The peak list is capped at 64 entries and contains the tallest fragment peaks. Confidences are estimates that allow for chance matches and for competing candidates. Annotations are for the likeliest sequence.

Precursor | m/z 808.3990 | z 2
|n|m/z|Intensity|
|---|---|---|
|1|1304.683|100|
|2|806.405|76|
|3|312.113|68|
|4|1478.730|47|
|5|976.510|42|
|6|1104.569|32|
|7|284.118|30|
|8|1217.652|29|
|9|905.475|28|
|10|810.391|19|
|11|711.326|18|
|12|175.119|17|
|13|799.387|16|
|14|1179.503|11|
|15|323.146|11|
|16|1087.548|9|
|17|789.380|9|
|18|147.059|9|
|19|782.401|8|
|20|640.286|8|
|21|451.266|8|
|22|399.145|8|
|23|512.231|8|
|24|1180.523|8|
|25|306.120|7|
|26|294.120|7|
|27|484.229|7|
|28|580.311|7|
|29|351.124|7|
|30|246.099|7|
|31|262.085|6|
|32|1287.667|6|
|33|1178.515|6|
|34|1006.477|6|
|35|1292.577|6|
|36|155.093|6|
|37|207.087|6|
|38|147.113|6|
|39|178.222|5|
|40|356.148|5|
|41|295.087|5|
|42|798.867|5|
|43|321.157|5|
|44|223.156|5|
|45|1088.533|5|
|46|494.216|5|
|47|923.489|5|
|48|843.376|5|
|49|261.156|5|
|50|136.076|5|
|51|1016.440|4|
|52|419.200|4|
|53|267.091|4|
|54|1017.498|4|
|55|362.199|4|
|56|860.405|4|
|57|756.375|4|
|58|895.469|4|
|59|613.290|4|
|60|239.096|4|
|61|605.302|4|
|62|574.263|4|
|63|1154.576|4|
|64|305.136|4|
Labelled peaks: y1 +R (175.119) | y3 +IY (451.266) | y4 +E (580.311) | y6 +PE (806.405) | y7 +V (905.475) | y8 +A (976.510) | y9 +Q (1104.569) | y10 +L (1217.652) | y11 +S (1304.683) | y12 +C[Propionamide] (1478.730) | b2 +HC[Propionamide] (312.113) | b3 +S (399.145) | b4 +L (512.231) | b5 +Q (640.286) | b6 +A (711.326) | b7 +V (810.391) | y2-NH3 (321.157) | y6-NH3 (789.380) | y9-NH3 (1087.548) | y11-NH3 (1287.667) | b4-H2O (494.216) | b10-H2O++ (574.263) | a2 (284.118) | a7 (782.401) | precursor-H2O++ (799.387) | int C[Propionamide]S (262.085) | int PEE (356.148) | imm(Y) (136.076)
Top hit: HC[Propionamide]SLQAVPEEIYR [probable]
PTMs: propionamide on C2
Formula: C70H110N20O22S
Error: +0.6 ppm
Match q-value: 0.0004
Neutral mass: 1614.783 Da
Order not fixed by the main ion series: P8-E9, I11-Y12

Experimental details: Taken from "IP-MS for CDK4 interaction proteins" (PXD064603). Sample origin: Homo sapiens. Recorded for this sample: strain: HEK-293T; material: cells; genotype: Flag empty vector; treatment: anti-Flag immunoprecipitation; time: 48 h after transfection; extract: Flag M2-agarose pull-down, SDS-PAGE. The protein sample was treated with trypsin for digestion. Fragment spectra were generated by HCD and measured on Orbitrap Fusion Lumos.